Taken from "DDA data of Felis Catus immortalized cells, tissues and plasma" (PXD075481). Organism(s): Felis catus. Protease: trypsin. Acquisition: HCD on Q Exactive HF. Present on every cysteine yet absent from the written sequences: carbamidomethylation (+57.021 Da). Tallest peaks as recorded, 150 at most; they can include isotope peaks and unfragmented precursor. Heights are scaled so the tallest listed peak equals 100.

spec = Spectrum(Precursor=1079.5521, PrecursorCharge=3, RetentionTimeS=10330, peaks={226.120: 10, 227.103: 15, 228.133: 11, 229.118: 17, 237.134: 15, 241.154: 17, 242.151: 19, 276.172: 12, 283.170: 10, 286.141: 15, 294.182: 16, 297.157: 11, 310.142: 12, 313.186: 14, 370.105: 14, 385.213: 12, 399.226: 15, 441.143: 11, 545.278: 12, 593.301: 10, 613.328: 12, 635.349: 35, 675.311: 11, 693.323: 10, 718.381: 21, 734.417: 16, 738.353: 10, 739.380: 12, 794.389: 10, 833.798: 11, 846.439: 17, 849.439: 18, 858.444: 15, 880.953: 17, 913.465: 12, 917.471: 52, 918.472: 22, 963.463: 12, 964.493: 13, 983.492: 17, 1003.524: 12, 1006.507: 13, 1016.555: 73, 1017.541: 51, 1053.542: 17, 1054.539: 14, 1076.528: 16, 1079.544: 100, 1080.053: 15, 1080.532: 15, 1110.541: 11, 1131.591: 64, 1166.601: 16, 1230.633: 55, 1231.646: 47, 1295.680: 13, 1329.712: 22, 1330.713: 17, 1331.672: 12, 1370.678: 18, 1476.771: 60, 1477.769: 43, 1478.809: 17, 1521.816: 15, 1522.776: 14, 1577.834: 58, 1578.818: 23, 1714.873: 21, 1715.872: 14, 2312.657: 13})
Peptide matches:
  IDLGVHVDGFIAN[Deamidated]VAHTFVVDVAQGTQVTGR 35%
  another sequence or form 65%
Assignments: y7 at 718.38, y8 at 846.44, y9 at 917.47, y10 at 1016.56, y11 at 1131.59, y12 at 1230.63, y13 at 1329.71, y14 at 1476.77, y15 at 1577.83, y16 at 1714.87, y29^3 at 1003.52, b2 at 229.12, b4 at 399.23, b6 at 635.35, b7 at 734.42, b8 at 849.44, b10 at 1053.54, b11 at 1166.60, b15 at 1522.78, b17^2 at 880.95, internal-QV at 228.13, internal-VH at 237.13, internal-DLG at 286.14, y9+i at 918.47, b10+i at 1054.54, y12+i at 1231.65, y13+i at 1330.71, y14+i at 1477.77, y16+i at 1715.87